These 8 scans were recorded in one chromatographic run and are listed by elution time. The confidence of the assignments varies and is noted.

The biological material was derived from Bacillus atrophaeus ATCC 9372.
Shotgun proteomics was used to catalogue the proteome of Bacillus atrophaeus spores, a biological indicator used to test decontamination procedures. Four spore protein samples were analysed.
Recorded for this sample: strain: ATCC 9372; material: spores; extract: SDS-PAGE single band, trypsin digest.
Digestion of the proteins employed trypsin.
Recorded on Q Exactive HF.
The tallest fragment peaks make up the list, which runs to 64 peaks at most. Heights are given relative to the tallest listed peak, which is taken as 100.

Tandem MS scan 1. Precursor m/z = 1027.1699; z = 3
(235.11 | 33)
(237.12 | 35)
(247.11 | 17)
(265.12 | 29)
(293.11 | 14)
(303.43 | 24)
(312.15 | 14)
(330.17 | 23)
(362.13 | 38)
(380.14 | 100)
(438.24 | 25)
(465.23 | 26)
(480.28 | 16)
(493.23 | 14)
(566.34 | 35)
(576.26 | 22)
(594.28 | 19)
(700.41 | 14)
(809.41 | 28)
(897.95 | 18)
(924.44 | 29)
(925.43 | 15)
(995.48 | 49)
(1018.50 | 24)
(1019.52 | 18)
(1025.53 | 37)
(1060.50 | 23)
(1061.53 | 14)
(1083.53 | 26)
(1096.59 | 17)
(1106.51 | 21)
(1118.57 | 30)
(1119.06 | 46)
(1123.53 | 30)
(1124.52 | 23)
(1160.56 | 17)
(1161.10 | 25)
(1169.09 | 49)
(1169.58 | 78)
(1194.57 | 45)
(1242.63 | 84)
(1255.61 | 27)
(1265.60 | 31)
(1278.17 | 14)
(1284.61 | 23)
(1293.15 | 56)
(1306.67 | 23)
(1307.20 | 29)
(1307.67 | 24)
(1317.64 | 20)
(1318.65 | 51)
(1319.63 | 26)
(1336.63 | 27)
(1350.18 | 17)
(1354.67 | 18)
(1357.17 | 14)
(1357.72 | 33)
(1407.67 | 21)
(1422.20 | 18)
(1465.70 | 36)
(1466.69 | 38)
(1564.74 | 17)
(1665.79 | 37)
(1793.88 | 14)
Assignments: [(438.24, "y4"), (566.34, "y5 +K"), (809.41, "y7 +QD"), (924.44, "y8 +D"), (995.48, "y9 +A"), (1123.53, "y10 +Q"), (1194.57, "y11 +A"), (1265.60, "y12 +A"), (1336.63, "y13 +A"), (1465.70, "y14 +E"), (1564.74, "y15 +V"), (1665.79, "y16 +T"), (1793.88, "y17 +K"), (1118.57, "y21²⁺"), (1169.09, "y22²⁺ +T"), (1242.63, "y23²⁺ +F"), (1293.15, "y24²⁺ +T"), (265.12, "b2 +YT"), (380.14, "b3 +D"), (493.23, "b4 +L"), (594.28, "b5 +T"), (1284.61, "b11"), (1106.51, "y10-NH3"), (1318.65, "y13-H2O"), (1319.63, "y13-NH3"), (1160.56, "y22-NH3²⁺"), (247.11, "b2-H2O"), (362.13, "b3-H2O"), (576.26, "b5-H2O"), (897.95, "b16-H2O²⁺"), (237.12, "a2"), (465.23, "a4"), (235.11, "int(AY)"), (312.15, "int(TDL-H2O)"), (330.17, "int(TDL)"), (1169.58, "y22²⁺ 13C")]
Suggested sequence: YTDLTFTAEEIKTVEAAAQADQDKGAYK as its M+2 isotope, almost certain

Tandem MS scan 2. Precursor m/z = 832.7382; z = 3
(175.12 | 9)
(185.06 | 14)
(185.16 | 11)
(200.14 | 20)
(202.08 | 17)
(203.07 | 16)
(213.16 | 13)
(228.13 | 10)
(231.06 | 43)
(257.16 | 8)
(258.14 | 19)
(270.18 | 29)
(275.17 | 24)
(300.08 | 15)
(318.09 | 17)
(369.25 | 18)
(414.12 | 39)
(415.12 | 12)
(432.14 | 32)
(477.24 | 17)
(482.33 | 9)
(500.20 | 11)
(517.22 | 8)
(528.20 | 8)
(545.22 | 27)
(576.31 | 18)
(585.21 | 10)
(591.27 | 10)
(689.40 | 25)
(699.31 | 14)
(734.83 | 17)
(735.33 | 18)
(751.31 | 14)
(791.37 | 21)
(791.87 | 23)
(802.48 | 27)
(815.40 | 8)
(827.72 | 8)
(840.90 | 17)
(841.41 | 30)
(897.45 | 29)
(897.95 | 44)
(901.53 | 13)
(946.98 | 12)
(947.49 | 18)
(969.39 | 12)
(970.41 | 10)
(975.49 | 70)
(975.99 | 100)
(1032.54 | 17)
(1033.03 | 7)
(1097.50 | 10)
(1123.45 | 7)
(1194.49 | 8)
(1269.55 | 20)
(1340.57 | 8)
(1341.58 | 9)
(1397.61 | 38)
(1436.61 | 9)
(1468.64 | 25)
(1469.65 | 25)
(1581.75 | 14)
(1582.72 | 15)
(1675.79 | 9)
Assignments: [(275.17, "y2 +QK"), (591.27, "y6"), (751.31, "y7 +C[+57.0215]"), (969.39, "y9 +AF"), (1097.50, "y10 +K"), (1269.55, "y12 +GD"), (1340.57, "y13 +A"), (1397.61, "y14 +G"), (699.31, "y14²⁺"), (1468.64, "y15 +A"), (734.83, "y15²⁺"), (1581.75, "y16 +L"), (791.37, "y16²⁺"), (840.90, "y17²⁺ +V"), (897.45, "y18²⁺ +I"), (946.98, "y19²⁺ +V"), (975.49, "y20²⁺ +G"), (231.06, "b2 +DD"), (318.09, "b3 +S"), (432.14, "b4 +N"), (545.22, "b5 +I"), (257.16, "y2-H2O"), (258.14, "y2-NH3"), (300.08, "b3-H2O"), (414.12, "b4-H2O"), (415.12, "b4-NH3"), (528.20, "b5-NH3"), (585.21, "b6-NH3"), (203.07, "a2"), (517.22, "a5"), (185.16, "int(VI-CO)"), (200.14, "int(KA)"), (202.08, "int(SN)"), (213.16, "int(VI)"), (228.13, "int(NI)"), (270.18, "int(IGV)"), (369.25, "int(GVIV)"), (735.33, "y15²⁺ 13C"), (791.87, "y16²⁺ 13C"), (841.41, "y17²⁺ 13C"), (897.95, "y18²⁺ 13C"), (975.99, "y20²⁺ 13C"), (1341.58, "y13 13C"), (1469.65, "y15 13C")]
Suggested sequence: DDSNIGVIVLAGAGDKAFC[+57.0215]SGGDQK as its M+2 isotope, almost certain

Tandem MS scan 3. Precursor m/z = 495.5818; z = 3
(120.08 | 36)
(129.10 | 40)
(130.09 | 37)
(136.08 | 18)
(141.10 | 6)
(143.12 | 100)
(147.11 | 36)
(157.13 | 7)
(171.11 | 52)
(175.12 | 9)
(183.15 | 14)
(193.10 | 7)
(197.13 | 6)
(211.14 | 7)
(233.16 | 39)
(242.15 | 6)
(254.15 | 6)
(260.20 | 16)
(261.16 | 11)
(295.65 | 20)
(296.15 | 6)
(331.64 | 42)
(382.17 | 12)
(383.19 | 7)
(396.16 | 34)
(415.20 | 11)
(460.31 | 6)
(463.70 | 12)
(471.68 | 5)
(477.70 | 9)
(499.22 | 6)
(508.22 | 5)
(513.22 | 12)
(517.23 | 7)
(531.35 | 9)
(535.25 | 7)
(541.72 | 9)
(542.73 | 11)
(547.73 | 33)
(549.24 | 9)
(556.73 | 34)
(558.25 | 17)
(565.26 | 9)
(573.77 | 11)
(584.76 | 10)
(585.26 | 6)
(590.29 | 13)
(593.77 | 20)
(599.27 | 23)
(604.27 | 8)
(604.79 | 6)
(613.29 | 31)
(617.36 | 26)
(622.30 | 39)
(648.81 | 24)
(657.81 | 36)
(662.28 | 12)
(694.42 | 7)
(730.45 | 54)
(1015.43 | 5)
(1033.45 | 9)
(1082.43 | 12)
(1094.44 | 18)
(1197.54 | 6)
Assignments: [(147.11, "y1 +K"), (260.20, "y2 +L"), (460.31, "y4 +SI"), (531.35, "y5 +A"), (694.42, "y6 +Y"), (1033.45, "y9 +GD[+37.9469]E"), (517.23, "y9²⁺"), (573.77, "y10²⁺ +L"), (622.30, "y11²⁺ +P"), (415.20, "y11³⁺"), (657.81, "y12²⁺ +A"), (171.11, "b2 +GL"), (242.15, "b3 +A"), (662.28, "b7"), (129.10, "y1-H2O"), (130.09, "y1-NH3"), (1015.43, "y9-H2O"), (508.22, "y9-H2O²⁺"), (565.26, "y10-NH3²⁺"), (613.29, "y11-H2O²⁺"), (648.81, "y12-H2O²⁺"), (1094.44, "b11-H2O"), (143.12, "a2"), (183.15, "int(PL-CO)"), (211.14, "int(PL)"), (136.08, "Y immonium")]
Suggested sequence: GLAPLGDEYASILK + a calcium ion in place of two protons (+37.947 Da) (site open), highly likely

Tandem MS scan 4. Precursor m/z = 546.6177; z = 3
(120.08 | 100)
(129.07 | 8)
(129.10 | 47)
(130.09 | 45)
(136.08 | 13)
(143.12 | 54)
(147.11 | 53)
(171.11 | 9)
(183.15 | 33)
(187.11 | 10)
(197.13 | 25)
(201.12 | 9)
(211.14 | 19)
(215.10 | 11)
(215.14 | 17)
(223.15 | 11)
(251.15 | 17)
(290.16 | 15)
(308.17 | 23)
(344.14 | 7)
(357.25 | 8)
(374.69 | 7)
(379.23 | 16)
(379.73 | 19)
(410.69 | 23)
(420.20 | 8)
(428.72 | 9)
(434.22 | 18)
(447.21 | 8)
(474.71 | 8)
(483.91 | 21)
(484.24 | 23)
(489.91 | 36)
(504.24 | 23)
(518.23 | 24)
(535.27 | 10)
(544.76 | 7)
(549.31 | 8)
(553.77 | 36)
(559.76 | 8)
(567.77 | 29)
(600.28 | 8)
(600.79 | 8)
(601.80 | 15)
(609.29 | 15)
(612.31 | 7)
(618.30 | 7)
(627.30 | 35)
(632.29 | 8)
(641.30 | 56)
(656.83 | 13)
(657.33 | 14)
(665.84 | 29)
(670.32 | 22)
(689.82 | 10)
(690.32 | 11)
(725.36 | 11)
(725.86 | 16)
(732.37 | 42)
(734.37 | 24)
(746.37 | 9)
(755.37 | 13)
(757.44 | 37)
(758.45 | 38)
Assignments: [(147.11, "y1 +K"), (357.25, "y3 +PL"), (559.76, "y9²⁺"), (609.29, "y10²⁺ +V"), (665.84, "y11²⁺ +L"), (734.37, "y12²⁺ +H"), (489.91, "y12³⁺"), (171.11, "b2 +GI"), (308.17, "b3 +H"), (410.69, "b7²⁺"), (474.71, "b8²⁺ +Q"), (518.23, "b9²⁺ +S"), (567.77, "b10²⁺ +V"), (641.30, "b11²⁺ +F"), (689.82, "b12²⁺ +P"), (746.37, "b13²⁺ +L"), (129.10, "y1-H2O"), (130.09, "y1-NH3"), (656.83, "y11-H2O²⁺"), (657.33, "y11-NH3²⁺"), (725.36, "y12-H2O²⁺"), (725.86, "y12-NH3²⁺"), (290.16, "b3-H2O"), (632.29, "b11-H2O²⁺"), (143.12, "a2"), (183.15, "int(PL-CO)"), (187.11, "int(SV)"), (211.14, "int(PL)"), (223.15, "int(IH-CO)"), (251.15, "int(IH)"), (120.08, "F immonium"), (690.32, "b12²⁺ 13C")]
Suggested sequence: GIHLVFDQSVFPLK with a calcium ion in place of two protons (+37.947 Da) (unlocalised), highly likely

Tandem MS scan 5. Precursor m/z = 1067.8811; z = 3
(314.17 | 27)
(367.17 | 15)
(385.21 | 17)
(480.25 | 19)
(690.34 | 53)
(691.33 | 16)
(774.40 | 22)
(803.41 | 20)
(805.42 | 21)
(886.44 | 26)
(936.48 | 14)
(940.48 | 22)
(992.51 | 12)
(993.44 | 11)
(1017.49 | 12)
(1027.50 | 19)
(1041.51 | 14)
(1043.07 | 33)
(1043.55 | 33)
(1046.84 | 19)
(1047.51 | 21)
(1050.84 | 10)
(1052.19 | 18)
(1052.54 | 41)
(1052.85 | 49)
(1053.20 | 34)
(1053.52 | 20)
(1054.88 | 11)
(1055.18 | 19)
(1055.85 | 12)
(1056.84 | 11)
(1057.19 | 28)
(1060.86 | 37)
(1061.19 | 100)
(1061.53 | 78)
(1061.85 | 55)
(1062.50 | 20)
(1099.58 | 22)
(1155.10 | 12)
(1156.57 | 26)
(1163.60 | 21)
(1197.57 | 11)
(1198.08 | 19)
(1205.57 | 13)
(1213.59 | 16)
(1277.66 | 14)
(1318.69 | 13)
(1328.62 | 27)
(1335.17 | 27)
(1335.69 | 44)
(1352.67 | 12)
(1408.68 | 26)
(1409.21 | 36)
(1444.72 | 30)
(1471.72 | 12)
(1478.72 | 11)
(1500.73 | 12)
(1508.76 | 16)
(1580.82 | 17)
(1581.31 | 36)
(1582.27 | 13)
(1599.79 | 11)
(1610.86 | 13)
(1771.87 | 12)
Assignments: [(690.34, "y6"), (803.41, "y7 +L"), (940.48, "y8 +H"), (1027.50, "y9 +S"), (1156.57, "y10 +E"), (1471.72, "y13 +TTI"), (1599.79, "y14 +K"), (1771.87, "y16 +GD"), (886.44, "y16²⁺"), (992.51, "y18²⁺ +LV"), (1099.58, "y20²⁺ +IT"), (1163.60, "y21²⁺ +Q"), (1277.66, "y23²⁺ +DL"), (1335.17, "y24²⁺ +D"), (1408.68, "y25²⁺ +F"), (1508.76, "y27²⁺ +EA"), (314.17, "b3 +AIE"), (385.21, "b4 +A"), (1352.67, "y12-H2O"), (1155.10, "y21-NH3²⁺"), (1061.53, "prec-H2O³⁺"), (1061.85, "prec-NH3³⁺")]
Suggested sequence: AIEAFDDLQITLVGDKTTIESHLPTTSER as its M+1 isotope, almost certain

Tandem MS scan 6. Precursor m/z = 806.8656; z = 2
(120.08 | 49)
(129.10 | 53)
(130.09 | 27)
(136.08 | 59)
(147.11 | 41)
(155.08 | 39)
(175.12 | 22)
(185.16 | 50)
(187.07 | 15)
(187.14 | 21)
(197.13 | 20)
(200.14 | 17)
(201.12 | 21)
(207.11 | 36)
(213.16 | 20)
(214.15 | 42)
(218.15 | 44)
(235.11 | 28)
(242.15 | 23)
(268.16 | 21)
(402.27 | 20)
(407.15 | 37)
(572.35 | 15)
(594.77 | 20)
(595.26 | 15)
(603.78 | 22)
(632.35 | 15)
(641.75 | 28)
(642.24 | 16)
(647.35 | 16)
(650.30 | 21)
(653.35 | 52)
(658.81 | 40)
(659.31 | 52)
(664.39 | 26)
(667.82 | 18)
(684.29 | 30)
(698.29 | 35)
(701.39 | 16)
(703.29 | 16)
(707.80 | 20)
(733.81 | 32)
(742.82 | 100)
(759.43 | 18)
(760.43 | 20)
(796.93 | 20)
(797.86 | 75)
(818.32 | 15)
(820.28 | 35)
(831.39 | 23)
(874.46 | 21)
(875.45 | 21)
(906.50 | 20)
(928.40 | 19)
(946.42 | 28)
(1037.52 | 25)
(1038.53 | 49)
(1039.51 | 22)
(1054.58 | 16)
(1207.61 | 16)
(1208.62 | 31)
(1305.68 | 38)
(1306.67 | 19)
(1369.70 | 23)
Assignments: [(147.11, "y1 +K"), (218.15, "y2 +A"), (402.27, "y4 +AL"), (664.39, "y6 +YV"), (946.42, "y8 +D[+37.9469]E"), (667.82, "y11²⁺ +QFI"), (407.15, "b3 +YDQ"), (820.28, "b6 +FID[+37.9469]"), (129.10, "y1-H2O"), (130.09, "y1-NH3"), (200.14, "y2-H2O"), (201.12, "y2-NH3"), (928.40, "y8-H2O"), (658.81, "y11-H2O²⁺"), (659.31, "y11-NH3²⁺"), (797.86, "prec-H2O²⁺"), (120.08, "F immonium"), (136.08, "Y immonium")]
Suggested sequence: YDQFIDEYVALAK + a calcium ion in place of two protons (+37.947 Da) (site open), highly likely

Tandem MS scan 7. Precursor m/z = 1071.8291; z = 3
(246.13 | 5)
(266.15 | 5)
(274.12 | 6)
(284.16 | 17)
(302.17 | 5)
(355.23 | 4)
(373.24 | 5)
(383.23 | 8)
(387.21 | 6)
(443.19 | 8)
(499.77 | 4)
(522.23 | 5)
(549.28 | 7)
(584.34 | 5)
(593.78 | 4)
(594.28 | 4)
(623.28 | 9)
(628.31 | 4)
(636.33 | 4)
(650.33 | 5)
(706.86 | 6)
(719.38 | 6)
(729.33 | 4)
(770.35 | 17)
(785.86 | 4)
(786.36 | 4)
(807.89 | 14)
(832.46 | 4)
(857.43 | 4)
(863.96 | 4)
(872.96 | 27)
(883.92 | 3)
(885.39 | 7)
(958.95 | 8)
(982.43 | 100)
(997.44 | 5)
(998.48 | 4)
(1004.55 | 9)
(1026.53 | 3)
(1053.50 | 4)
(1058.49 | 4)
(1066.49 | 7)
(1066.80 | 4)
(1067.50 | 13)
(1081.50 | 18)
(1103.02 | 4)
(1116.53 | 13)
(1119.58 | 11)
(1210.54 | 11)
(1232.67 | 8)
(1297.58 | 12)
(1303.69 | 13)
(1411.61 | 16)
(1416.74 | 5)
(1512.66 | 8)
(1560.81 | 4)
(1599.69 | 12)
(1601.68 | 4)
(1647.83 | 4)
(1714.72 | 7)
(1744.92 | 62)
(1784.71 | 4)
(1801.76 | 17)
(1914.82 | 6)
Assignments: [(522.23, "y4"), (623.28, "y5 +T"), (770.35, "y6 +F"), (885.39, "y7 +D"), (982.43, "y8 +P"), (1081.50, "y9 +V"), (1210.54, "y10 +E"), (1297.58, "y11 +S"), (1411.61, "y12 +N"), (1512.66, "y13 +T"), (1599.69, "y14 +S"), (1714.72, "y15 +D"), (1801.76, "y16 +S"), (1914.82, "y17 +L"), (443.19, "b4"), (628.31, "b6 +GK"), (1026.53, "b10"), (593.78, "b11²⁺ +C[+57.0215]"), (650.33, "b12²⁺ +L"), (706.86, "b13²⁺ +L"), (807.89, "b15²⁺ +SD"), (958.95, "b18²⁺ +STN"), (1116.53, "b21²⁺ +SEV"), (1784.71, "y16-NH3"), (1058.49, "b20-NH3²⁺"), (246.13, "int(LC[+57.0215]-CO)"), (274.12, "int(LC[+57.0215])"), (387.21, "int(LC[+57.0215]L)")]
Suggested sequence: M[+15.9949]AE[-18.0106]IGKEGVLC[+57.0215]LLSDSTNSEVPDFTMSER, highly likely

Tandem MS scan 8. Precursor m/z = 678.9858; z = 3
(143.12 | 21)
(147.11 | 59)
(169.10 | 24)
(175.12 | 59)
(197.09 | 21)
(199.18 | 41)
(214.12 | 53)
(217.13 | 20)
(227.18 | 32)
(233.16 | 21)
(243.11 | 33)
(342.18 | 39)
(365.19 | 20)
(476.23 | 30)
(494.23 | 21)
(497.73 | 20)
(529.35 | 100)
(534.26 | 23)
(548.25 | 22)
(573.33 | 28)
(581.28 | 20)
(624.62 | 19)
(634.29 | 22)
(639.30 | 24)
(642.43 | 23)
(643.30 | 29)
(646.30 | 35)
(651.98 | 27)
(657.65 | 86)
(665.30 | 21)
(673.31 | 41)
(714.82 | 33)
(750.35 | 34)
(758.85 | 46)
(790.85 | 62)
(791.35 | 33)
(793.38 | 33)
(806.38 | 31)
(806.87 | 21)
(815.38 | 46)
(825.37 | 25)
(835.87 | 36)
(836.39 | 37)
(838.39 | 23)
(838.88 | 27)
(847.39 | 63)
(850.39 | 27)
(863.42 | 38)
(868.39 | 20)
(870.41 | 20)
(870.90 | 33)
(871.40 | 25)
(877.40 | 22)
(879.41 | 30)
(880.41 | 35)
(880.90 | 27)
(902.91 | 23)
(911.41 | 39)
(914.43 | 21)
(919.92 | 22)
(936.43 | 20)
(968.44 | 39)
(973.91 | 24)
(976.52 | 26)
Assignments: [(147.11, "y1 +K"), (365.19, "y3 +M[+15.9949]A"), (494.23, "y4 +E"), (793.38, "y7 +DAI"), (790.85, "y14²⁺"), (847.39, "y15²⁺ +I"), (911.41, "y16²⁺ +Q"), (968.44, "y17²⁺ +N"), (214.12, "b2 +VN"), (342.18, "b3 +Q"), (758.85, "y14-CH4SO²⁺"), (838.39, "y15-H2O²⁺"), (838.88, "y15-NH3²⁺"), (902.91, "y16-NH3²⁺"), (197.09, "b2-NH3"), (657.65, "prec-CH4SO³⁺"), (673.31, "prec-NH3³⁺")]
Suggested sequence: VNQIGTLTETFDAIEM[+15.9949]AK with a potassium ion in place of a proton (+37.956 Da); the site is not settled, about even